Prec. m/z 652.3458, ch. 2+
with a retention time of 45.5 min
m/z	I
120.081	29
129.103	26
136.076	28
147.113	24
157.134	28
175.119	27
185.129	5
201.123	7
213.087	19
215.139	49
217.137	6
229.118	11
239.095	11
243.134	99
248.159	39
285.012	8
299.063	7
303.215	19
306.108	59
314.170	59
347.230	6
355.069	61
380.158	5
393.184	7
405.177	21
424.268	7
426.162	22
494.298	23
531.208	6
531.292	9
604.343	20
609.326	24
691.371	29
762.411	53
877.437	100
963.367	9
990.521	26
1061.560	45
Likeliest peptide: LEALDASTAEKR (70%); else LEAIDASTAEKR (25%)
Peak annotations (first sequence):
ion	m/z
AL-CO internal	157.134
y1	175.119
AL internal	185.129
LD-CO internal	201.123
a2	215.139
LD internal	229.118
b2	243.134
y2	303.215
b3	314.170
y5	604.343
y6	691.371
y7	762.411
y8	877.437
y9	990.521
y10	1061.560

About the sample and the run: The proteins underwent trypsin digestion. Acquisition was done on Q Exactive.